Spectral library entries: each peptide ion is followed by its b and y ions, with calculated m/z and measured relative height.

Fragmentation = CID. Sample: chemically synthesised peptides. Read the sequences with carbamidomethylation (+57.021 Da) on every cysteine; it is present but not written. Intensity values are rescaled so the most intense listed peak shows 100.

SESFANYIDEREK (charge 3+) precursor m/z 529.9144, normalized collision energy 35
217.082 | 11 b2+
276.155 | 1 y2+
281.153 | 1 y4++
304.114 | 1 b3+
395.209 | 1 y6++
432.257 | 1 y3+
451.182 | 1 b4+
522.219 | 1 b5+
533.762 | 1 y8++
561.299 | 1 y4+
569.280 | 6 y9++
636.262 | 1 b6+
642.815 | 11 y10++
656.794 | 1 b11++
676.326 | 1 y5+
686.331 | 100 y11++
721.315 | 1 b12++
750.852 | 1 y12++
789.410 | 1 y6+
799.326 | 1 b7+
912.410 | 1 b8+
1027.437 | 1 b9+
1156.479 | 1 b10+
1312.580 | 1 b11+

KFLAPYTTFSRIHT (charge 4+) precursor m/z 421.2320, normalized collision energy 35
138.589 | 1 b2++
185.608 | 1 y3++
195.131 | 1 b3++
205.119 | 1 y5+++
230.650 | 6 b4++
257.124 | 1 y2+
263.658 | 1 y4++
276.171 | 1 b2+
321.507 | 7 y8+++
360.708 | 4 b6++
370.208 | 1 y3+
375.861 | 1 y9+++
380.709 | 4 y6++
411.231 | 3 b7++
431.891 | 50 y11+++
438.240 | 1 b11+++
460.292 | 100 b4+
461.755 | 32 b8++
469.586 | 1 y12+++
518.609 | 3 y13+++
521.621 | 6 b13+++
526.310 | 2 y4+
535.289 | 1 b9++
557.345 | 41 b5+
563.288 | 30 y9++
578.805 | 2 b10++
611.814 | 30 y10++
647.333 | 1 y11++
713.398 | 1 b12++
720.408 | 7 b6+
760.410 | 1 y6+
777.409 | 1 y13++
781.928 | 1 b13++
821.456 | 1 b7+
861.458 | 1 y7+

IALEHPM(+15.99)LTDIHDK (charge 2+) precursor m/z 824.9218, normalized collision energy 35
262.140 | 8 y2+
298.213 | 1 b3+
399.199 | 13 y3+
421.224 | 3 y7++
427.255 | 5 b4+
461.247 | 3 b8++
511.771 | 4 b9++
512.283 | 55 y4+
543.268 | 6 y9++
564.314 | 61 b5+
611.798 | 25 y10++
627.310 | 11 y5+
661.367 | 5 b6+
676.319 | 6 y11++
694.356 | 17 b12++
728.357 | 11 y6+
732.861 | 26 y12++
751.869 | 75 b13++
768.380 | 11 y13++
808.402 | 10 b7+
841.441 | 6 y7+
921.486 | 7 b8+
988.477 | 5 y8+
1022.534 | 21 b9+
1085.530 | 100 y9+
1137.561 | 73 b10+
1222.589 | 20 y10+
1250.645 | 23 b11+
1351.631 | 3 y11+
1387.704 | 9 b12+
1464.715 | 1 y12+
1502.731 | 2 b13+

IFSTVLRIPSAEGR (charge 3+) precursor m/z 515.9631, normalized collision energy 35
175.119 | 2 y1+
181.095 | 1 y3++
216.614 | 1 y4++
232.140 | 2 y2+
261.160 | 31 b2+
308.656 | 12 y6++
348.192 | 3 b3+
361.183 | 1 y3+
365.198 | 4 y7++
409.250 | 9 b7++
432.220 | 3 y4+
443.249 | 11 y8++
449.239 | 4 b4+
465.792 | 18 b8++
499.791 | 58 y9++
548.308 | 14 b5+
549.325 | 32 y10++
557.835 | 2 b10++
593.353 | 1 b11++
599.849 | 12 y11++
616.305 | 25 y6+
643.365 | 100 y12++
657.874 | 17 b12++
661.392 | 3 b6+
686.385 | 2 b13++
716.899 | 16 y13++
729.389 | 4 y7+
817.493 | 4 b7+
885.490 | 1 y8+
930.577 | 5 b8+

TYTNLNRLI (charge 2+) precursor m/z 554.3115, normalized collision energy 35
245.186 | 9 y2+
265.118 | 19 b2+
366.166 | 6 b3+
371.732 | 1 y6++
401.287 | 8 y3+
422.256 | 11 y7++
432.222 | 17 b7++
480.209 | 79 b4+
488.764 | 100 b8++
503.788 | 3 y8++
515.330 | 33 y4+
593.293 | 11 b5+
628.414 | 9 y5+
707.336 | 2 b6+
742.457 | 16 y6+
843.505 | 62 y7+
863.437 | 20 b7+
976.521 | 16 b8+
1006.568 | 1 y8+

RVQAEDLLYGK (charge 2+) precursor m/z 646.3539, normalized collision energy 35
204.134 | 15 y2+
256.177 | 1 b2+
292.661 | 1 b5++
297.186 | 1 y5++
350.175 | 1 b6++
367.198 | 48 y3+
384.235 | 2 b3+
406.717 | 2 b7++
419.221 | 1 y7++
455.272 | 3 b4+
463.259 | 2 b8++
480.282 | 11 y4+
544.790 | 1 b9++
568.303 | 1 y10++
573.301 | 2 b10++
584.315 | 10 b5+
593.366 | 46 y5+
699.342 | 85 b6+
708.393 | 7 y6+
812.426 | 35 b7+
837.435 | 1 y7+
908.472 | 7 y8+
925.510 | 100 b8+
1036.531 | 1 y9+
1088.573 | 58 b9+
1135.599 | 2 y10+
1145.595 | 21 b10+

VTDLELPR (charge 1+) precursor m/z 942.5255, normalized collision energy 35
272.172 | 2 y2+
316.150 | 1 b3+
385.256 | 19 y3+
429.234 | 1 b4+
514.298 | 2 y4+
558.277 | 3 b5+
627.382 | 100 y5+
671.361 | 3 b6+
742.409 | 5 y6+
768.414 | 1 b7+
843.457 | 1 y7+

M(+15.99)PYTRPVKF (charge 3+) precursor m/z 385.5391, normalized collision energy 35
147.594 | 1 y2++
166.086 | 8 y1+
197.128 | 1 y3++
245.095 | 3 b2+
245.655 | 4 y4++
294.181 | 1 y2+
323.705 | 4 y5++
333.157 | 6 b5++
374.229 | 100 y6++
393.250 | 1 y3+
408.159 | 2 b3+
431.218 | 2 b7++
455.761 | 46 y7++
490.302 | 7 y4+
495.266 | 10 b8++
504.287 | 92 y8++
509.206 | 1 b4+
646.404 | 1 y5+
665.308 | 1 b5+
747.451 | 1 y6+
861.429 | 1 b7+
910.515 | 1 y7+

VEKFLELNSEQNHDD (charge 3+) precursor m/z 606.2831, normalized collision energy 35
229.118 | 15 b2+
249.072 | 7 y2+
309.186 | 2 b5++
314.620 | 3 y5++
357.213 | 5 b3+
373.708 | 5 b6++
379.141 | 5 y6++
386.131 | 10 y3+
422.657 | 17 y7++
430.250 | 25 b7++
479.678 | 41 y8++
487.271 | 13 b8++
500.174 | 100 y4+
504.282 | 21 b4+
530.787 | 41 b9++
536.221 | 33 y9++
595.309 | 49 b10++
617.366 | 25 b5+
628.232 | 39 y5+
657.284 | 4 y11++
659.338 | 13 b11++
716.359 | 10 b12++
746.408 | 34 b6+
757.275 | 28 y6+
784.889 | 17 b13++
794.866 | 62 y13++
842.402 | 23 b14++
844.307 | 50 y7+
859.387 | 52 y14++
859.492 | 52 b7+
958.350 | 20 y8+
973.535 | 12 b8+
1060.567 | 4 b9+
1071.434 | 3 y9+
1189.610 | 3 b10+
1200.476 | 1 y10+

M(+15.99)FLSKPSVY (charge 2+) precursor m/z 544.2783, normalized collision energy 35
182.081 | 26 y1+
281.150 | 4 y2+
295.111 | 44 b2+
297.168 | 1 y5++
312.165 | 1 b5++
368.182 | 1 y3+
397.226 | 4 y7++
404.207 | 1 b7++
408.195 | 74 b3+
453.741 | 54 b8++
465.234 | 28 y4+
495.227 | 15 b4+
593.329 | 17 y5+
623.322 | 12 b5+
680.361 | 100 y6+
720.375 | 1 b6+
793.445 | 66 y7+
807.407 | 7 b7+
906.475 | 55 b8+
940.514 | 5 y8+

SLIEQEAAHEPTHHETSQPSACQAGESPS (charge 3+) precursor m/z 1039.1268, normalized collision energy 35
290.135 | 1 y3+
314.207 | 1 b3+
419.177 | 1 y4+
476.199 | 3 y5+
490.246 | 1 b9++
547.236 | 8 y6+
554.767 | 1 b10++
603.293 | 1 b11++
675.294 | 4 y7+
700.351 | 1 b6+
771.388 | 1 b7+
790.876 | 8 b14++
835.325 | 10 y8+
836.847 | 4 y16++
842.425 | 2 b8+
855.398 | 9 b15++
905.921 | 10 b16++
906.362 | 15 y9+
949.437 | 16 b17++
955.900 | 1 y18++
979.484 | 4 b9+
1004.427 | 100 y19++
1068.948 | 3 y20++
1090.447 | 81 y11+
1108.527 | 11 b10+
1208.515 | 8 y23++
1218.505 | 7 y12+
1305.538 | 3 y13+
1349.102 | 14 b25++
1406.585 | 1 y14+
1413.623 | 55 b26++
1443.686 | 6 b13+
1580.745 | 1 b14+
1709.788 | 1 b15+
1810.835 | 1 b16+

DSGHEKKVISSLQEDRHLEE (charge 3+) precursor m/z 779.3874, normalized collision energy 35
260.088 | 1 b3+
264.127 | 1 y4++
277.103 | 3 y2+
342.177 | 2 y5++
390.187 | 4 y3+
397.147 | 8 b4+
399.691 | 1 y6++
441.227 | 3 b8++
464.212 | 1 y7++
497.769 | 8 b9++
526.189 | 15 b5+
527.246 | 15 y4+
528.241 | 6 y8++
541.285 | 9 b10++
584.783 | 12 y9++
584.801 | 12 b11++
628.299 | 7 y10++
641.344 | 37 b12++
654.284 | 9 b6+
671.815 | 8 y11++
683.347 | 39 y5+
705.373 | 19 b13++
728.357 | 8 y12++
769.894 | 4 b14++
782.379 | 2 b7+
798.374 | 22 y6+
827.408 | 40 b15++
841.939 | 19 y14++
881.448 | 6 b8+
905.987 | 54 y15++
927.417 | 30 y7+
970.508 | 23 y16++
973.988 | 100 b17++
994.532 | 11 b9+
1030.530 | 91 b18++
1055.475 | 33 y8+
1067.548 | 4 y18++
1081.564 | 4 b10+
1095.051 | 7 b19++
1168.559 | 10 y9+
1168.596 | 10 b11+
1255.591 | 6 y10+
1281.680 | 3 b12+
1342.623 | 9 y11+
1409.738 | 1 b13+
1455.707 | 1 y12+
1538.781 | 1 b14+
1554.776 | 1 y13+
1653.808 | 1 b15+
1682.871 | 1 y14+

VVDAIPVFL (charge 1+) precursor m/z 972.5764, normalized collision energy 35
279.170 | 3 y2+
314.171 | 1 b3+
385.208 | 4 b4+
475.292 | 100 y4+
498.292 | 16 b5+
588.376 | 3 y5+
595.345 | 2 b6+
659.413 | 2 y6+
694.413 | 15 b7+
774.440 | 1 y7+
841.482 | 41 b8+
873.508 | 1 y8+